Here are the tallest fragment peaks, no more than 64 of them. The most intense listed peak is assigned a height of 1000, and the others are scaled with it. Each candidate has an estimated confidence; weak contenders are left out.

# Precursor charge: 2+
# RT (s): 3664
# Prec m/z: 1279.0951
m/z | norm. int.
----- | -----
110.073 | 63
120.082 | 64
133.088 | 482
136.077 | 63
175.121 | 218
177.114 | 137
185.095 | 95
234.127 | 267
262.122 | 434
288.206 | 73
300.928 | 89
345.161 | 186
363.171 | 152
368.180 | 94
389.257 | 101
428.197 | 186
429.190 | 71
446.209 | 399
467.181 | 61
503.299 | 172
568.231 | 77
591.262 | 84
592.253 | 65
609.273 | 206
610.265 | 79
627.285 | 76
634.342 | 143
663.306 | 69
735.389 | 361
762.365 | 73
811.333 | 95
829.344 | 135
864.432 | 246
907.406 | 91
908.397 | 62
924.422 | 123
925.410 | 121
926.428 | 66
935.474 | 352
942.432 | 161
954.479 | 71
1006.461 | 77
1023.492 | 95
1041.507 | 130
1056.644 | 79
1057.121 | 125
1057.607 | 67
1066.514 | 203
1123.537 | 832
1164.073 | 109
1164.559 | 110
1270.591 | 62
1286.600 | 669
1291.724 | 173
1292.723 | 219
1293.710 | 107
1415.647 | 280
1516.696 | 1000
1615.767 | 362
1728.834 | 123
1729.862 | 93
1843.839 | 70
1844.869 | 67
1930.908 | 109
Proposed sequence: NFTTYSDLVTEYGMAETMNTIR, secure, 99%
Mods: none
Chemical formula: C110H169N27O39S2
Calculated monoisotopic mass: 2556.1512 Da
Precursor mass error: +9.5 ppm
Matched intensity: 70%
Cleavages seen: 18 of 21
From protein: Histidine phosphatase family protein (C122C_0215, A0A9Q3XSQ4)
Location: 112-133
Taxon: Leuconostoc gasicomitatum
Measured neutral mass: 2556.176 Da
Matched peaks: y13 = 1516.696, y10 = 1123.537, y11 = 1286.600, b2 = 262.122, b4-H2O = 446.209, y14 = 1615.767, y6 = 735.389, y8 = 935.474, y12 = 1415.647, a2 = 234.127, y7 = 864.432, y1 = 175.121, b5-H2O = 609.273, y9 = 1066.514, b3-H2O = 345.161, y4 = 503.299, b8 = 942.432, b3 = 363.171, y5 = 634.342, b7 = 829.344, b9 = 1041.507, b8-H2O = 924.422, b8-NH3 = 925.410, y17 = 1930.908, y3 = 389.257, b7-H2O = 811.333, b9-H2O = 1023.492, b5 = 627.285, y2 = 288.206, imm(F) = 120.082, imm(Y) = 136.077, parent-NH3²⁺ = 1270.591, internal TYSD = 467.181

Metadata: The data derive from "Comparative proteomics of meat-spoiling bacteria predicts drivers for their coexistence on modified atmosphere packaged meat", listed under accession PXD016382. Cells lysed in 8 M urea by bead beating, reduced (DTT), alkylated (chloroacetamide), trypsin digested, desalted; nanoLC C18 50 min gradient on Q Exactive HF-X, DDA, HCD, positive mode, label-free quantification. Digestion protease: trypsin. Tandem mass spectra were obtained on Q Exactive HF-X by means of HCD fragmentation.